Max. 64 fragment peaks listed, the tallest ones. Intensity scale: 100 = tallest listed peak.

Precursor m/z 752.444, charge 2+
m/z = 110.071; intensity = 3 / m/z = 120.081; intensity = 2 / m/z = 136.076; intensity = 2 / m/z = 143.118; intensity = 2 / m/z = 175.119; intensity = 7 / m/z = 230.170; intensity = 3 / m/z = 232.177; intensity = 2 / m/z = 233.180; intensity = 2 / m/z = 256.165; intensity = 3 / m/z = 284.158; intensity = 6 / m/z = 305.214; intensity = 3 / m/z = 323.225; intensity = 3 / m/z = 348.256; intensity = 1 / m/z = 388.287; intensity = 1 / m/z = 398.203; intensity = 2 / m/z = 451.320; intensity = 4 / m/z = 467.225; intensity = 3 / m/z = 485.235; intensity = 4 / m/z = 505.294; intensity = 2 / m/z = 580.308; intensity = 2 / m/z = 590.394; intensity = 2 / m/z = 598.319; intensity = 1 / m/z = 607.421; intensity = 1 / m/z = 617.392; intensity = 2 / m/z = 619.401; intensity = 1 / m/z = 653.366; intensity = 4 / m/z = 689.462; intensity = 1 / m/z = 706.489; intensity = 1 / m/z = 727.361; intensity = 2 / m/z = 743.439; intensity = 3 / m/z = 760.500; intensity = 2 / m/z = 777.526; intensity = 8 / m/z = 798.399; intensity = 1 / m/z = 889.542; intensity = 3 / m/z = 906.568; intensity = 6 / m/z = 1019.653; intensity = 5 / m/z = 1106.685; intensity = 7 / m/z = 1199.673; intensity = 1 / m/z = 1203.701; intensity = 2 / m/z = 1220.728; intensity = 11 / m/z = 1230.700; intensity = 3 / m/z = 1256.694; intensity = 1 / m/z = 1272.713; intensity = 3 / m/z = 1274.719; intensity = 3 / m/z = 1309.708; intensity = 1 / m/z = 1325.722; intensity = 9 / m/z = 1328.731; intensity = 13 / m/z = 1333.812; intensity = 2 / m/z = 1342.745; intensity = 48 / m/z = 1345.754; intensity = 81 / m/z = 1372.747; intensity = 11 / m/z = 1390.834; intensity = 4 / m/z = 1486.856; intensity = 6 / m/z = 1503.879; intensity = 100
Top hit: (ac)-AGLNSLEAVK(tmtpro)R [firm, 99%]
PTMs: acetylation on the N-terminus and a TMTpro tag on K10
Chemical formula: C59[13C]7H115N17[15N]2O20
Calculated mass: 1502.8741 Da
Share of listed intensity explained: 47%
Bond coverage: 10 of 10
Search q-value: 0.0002
Matched peaks: 1503.879 precursor, 1220.728 y8, 777.526 y4, 1106.685 y7, 175.119 y1, 906.568 y5, 284.158 b3, 1019.653 y6, 485.235 b5, 1390.834 y10, 743.439 precursor-H2O 2+, 467.225 b5-H2O, 305.214 intact tag, 889.542 y5-NH3, 256.165 a3, 760.500 y4-NH3, 590.394 y2-NH3, 727.361 b7, 580.308 b6-H2O, 1333.812 y9, 398.203 b4, 1203.701 y8-NH3, 798.399 b8, 689.462 y3-NH3, 706.489 y3, 607.421 y2, 598.319 b6

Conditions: The sample comes from Rattus norvegicus. Digestion was done with trypsin. Instrument of acquisition: Q Exactive HF.